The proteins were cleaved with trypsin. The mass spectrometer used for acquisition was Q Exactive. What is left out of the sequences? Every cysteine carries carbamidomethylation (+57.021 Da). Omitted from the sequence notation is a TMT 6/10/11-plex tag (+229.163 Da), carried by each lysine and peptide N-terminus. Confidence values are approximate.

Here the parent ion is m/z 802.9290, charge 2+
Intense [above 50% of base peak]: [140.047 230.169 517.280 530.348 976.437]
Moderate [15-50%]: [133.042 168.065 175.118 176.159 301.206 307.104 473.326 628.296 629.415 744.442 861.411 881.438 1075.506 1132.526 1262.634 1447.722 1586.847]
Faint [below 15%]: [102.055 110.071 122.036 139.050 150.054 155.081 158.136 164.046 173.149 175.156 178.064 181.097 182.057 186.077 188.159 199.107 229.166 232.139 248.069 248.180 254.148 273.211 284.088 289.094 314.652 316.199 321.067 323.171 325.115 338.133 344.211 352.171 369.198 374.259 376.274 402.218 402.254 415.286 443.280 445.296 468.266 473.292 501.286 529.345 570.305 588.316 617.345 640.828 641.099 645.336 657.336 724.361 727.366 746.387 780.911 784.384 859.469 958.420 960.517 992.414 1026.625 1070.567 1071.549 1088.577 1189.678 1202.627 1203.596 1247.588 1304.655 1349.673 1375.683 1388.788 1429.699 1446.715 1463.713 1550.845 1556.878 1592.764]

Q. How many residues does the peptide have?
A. It has 11 residues.

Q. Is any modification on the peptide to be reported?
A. None to report.

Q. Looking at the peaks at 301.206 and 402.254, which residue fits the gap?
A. For a gap of 101.048, the match is threonine (T), with residue mass 101.048.

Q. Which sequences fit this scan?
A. ATDQTDDVGPK
Confidence in the match: near certain

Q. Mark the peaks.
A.
| m/z | ion |
|---|---|
| 230.169 | whole tag |
| 254.148 | internal VGP |
| 273.211 | a1 |
| 301.206 | b1 |
| 374.259 | a2 |
| 376.274 | y1 |
| 402.254 | b2 |
| 473.326 | y2 |
| 517.280 | b3 |
| 530.348 | y3 |
| 617.345 | a4 |
| 629.415 | y4 |
| 645.336 | b4 |
| 744.442 | y5 |
| 746.387 | b5 |
| 859.469 | y6 |
| 861.411 | b6 |
| 958.420 | b7-H2O |
| 960.517 | y7 |
| 976.437 | b7 |
| 1070.567 | y8-H2O |
| 1071.549 | y8-NH3 |
| 1075.506 | b8 |
| 1088.577 | y8 |
| 1132.526 | b9 |
| 1203.596 | y9 |
| 1304.655 | y10 |

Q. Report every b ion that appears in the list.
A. b1, b2, b3, b4, b5, b6, b7, b8 and b9.

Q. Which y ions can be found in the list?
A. y1, y2, y3, y4, y5, y6, y7, y8, y9 and y10.

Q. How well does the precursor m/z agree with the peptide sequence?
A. Calculation gives m/z 802.9302, hence an error of -1.5 ppm.